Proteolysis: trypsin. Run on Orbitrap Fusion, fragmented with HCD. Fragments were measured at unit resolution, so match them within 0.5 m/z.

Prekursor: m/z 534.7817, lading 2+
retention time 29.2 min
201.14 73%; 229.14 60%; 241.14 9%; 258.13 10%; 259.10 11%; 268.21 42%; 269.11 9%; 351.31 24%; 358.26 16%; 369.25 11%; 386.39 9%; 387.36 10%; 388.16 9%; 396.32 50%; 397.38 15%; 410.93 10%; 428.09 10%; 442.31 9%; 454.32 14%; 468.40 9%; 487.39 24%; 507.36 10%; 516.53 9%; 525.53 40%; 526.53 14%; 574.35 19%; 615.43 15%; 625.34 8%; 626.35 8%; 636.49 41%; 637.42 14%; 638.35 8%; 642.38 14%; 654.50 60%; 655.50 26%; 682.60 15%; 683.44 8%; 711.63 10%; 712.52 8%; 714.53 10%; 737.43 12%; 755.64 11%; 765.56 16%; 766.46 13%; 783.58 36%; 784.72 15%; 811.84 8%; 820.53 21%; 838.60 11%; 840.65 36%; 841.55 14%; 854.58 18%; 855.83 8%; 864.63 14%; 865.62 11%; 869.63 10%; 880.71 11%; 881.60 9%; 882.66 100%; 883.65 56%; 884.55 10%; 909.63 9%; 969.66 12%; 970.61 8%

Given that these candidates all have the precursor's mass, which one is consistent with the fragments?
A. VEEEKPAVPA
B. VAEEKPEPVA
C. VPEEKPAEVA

A, which is VEEEKPAVPA.

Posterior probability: 99%
Labelled peaks:
201.14 → a2
229.14 → b2
268.21 → y3-18
358.26 → b3
454.32 → y5
487.39 → b4
525.53 → precursor-18^2+
615.43 → b5
711.63 → y7
765.56 → b7-18
783.58 → b7
784.72 → b7 iso1
840.65 → y8
841.55 → y8 iso1
864.63 → b8-18
882.66 → b8
883.65 → b8 iso1
969.66 → y9
970.61 → y9 iso1